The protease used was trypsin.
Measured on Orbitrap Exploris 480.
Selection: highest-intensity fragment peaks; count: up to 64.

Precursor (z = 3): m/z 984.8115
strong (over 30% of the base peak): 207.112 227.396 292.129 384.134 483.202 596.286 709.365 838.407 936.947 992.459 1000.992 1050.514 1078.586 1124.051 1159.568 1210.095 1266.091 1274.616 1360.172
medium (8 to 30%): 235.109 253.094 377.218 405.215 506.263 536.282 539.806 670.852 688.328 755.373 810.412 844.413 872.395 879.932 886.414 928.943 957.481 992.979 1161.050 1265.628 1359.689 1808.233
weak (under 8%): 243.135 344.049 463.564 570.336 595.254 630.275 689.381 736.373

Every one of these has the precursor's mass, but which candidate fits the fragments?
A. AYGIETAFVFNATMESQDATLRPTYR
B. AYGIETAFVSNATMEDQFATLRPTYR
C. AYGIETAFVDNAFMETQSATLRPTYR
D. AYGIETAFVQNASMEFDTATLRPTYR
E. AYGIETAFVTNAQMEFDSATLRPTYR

The answer is AYGIETAFVQNASMEFDTATLRPTYR, option D. The b and y ion matches total 11 for A, 12 for B, 11 for C, 18 for D and 11 for E.

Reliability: confident
Assigned peaks: 1124.051 -> y19++, 1159.568 -> y20++, 1050.514 -> y18++, 1210.095 -> y21++, 1274.616 -> y22++, 292.129 -> b3, 1000.992 -> y17++, 936.947 -> y16++, 1078.586 -> y9, 207.112 -> a2, 992.459 -> y17-NH3++, 1266.091 -> y22-NH3++, 235.109 -> b2, 1359.689 -> y24++, 377.218 -> a4, 539.806 -> y9++, 879.932 -> y15++, 844.413 -> y14++, 536.282 -> y4, 670.852 -> y11++, 1265.628 -> b12, 688.328 -> b7-H2O, 405.215 -> b4, 243.135 -> internal IE